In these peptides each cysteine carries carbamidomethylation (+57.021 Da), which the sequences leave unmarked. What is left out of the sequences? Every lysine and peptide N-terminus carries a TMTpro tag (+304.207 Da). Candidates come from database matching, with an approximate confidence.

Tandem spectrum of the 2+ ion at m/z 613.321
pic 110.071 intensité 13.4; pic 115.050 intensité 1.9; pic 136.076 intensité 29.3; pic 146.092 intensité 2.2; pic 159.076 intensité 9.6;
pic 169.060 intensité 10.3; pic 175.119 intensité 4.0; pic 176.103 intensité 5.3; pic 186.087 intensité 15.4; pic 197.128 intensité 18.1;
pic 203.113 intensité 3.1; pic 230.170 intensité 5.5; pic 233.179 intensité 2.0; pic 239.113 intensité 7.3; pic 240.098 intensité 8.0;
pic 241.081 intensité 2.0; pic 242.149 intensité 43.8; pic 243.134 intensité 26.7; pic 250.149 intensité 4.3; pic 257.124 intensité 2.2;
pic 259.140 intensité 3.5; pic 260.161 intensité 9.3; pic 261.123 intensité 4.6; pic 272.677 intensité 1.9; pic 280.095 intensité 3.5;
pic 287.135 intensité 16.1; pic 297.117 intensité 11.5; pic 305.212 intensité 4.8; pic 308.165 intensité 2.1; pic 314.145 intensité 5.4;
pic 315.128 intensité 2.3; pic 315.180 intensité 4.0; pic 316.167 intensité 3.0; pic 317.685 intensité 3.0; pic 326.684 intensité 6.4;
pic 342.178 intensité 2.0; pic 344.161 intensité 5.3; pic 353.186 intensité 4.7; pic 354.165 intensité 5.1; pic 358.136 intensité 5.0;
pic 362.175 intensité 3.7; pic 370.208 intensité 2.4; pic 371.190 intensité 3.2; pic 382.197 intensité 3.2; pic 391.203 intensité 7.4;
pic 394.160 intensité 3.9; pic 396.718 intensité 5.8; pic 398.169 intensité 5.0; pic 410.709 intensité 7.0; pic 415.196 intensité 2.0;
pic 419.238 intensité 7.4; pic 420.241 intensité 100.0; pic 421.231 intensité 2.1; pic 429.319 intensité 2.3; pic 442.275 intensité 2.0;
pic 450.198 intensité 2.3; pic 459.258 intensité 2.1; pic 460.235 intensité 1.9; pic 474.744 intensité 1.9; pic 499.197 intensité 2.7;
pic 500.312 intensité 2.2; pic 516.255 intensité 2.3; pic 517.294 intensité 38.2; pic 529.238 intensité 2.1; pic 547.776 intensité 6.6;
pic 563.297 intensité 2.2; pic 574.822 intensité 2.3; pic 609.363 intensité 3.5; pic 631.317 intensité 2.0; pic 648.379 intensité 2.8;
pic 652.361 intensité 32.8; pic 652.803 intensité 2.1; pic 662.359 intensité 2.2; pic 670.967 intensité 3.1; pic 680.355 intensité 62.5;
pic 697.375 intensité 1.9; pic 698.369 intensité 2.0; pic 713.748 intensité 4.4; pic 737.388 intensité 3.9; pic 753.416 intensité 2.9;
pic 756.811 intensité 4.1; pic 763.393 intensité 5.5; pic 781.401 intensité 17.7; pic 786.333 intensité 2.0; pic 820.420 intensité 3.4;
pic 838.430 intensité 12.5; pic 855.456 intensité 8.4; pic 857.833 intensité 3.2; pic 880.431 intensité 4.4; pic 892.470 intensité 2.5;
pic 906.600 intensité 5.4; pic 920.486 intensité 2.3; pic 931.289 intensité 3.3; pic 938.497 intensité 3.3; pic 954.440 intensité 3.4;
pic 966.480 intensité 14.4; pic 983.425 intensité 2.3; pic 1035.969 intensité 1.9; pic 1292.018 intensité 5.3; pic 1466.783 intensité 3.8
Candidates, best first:
1. DPYTGQQI 99%
Molecular formula: C48[13C]7H85N11[15N]2O18; Matched intensity: 60%; Cleavages seen: 6 of 7; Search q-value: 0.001; Neutral mass: 1224.627 Da
Identified fragments: y2 = 260.161 | b1 = 420.241 | b2 = 517.294 | b3 = 680.355 | b4 = 781.401 | b5 = 838.430 | b6 = 966.480 | y2-H2O = 242.149 | y2-NH3 = 243.134 | y3-H2O = 370.208 | y3-NH3 = 371.190 | b3-H2O = 662.359 | b4-H2O = 763.393 | b5-H2O = 820.420 | a3 = 652.361 | internal-TG = 159.076 | internal-GQ = 186.087 | internal-QQ = 257.124 | internal-PY = 261.123 | internal-TGQ = 287.135 | internal-GQQ = 314.145 | internal-TGQQ = 415.196 | internal-YTGQ = 450.198 | imm Y = 136.076 | cleaved tag = 305.212

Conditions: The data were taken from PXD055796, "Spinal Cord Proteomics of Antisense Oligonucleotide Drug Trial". Sampled organism(s): Homo sapiens. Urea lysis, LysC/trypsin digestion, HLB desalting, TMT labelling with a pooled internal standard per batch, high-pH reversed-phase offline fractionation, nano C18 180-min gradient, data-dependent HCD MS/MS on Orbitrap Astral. Recorded for this sample: run type: fraction series; material: spinal cord tissue; extract: high-pH reversed-phase peptide fraction; fraction: 43. Proteins were digested with trypsin. Mass spectrometer: Orbitrap Astral. Fragmentation method: HCD.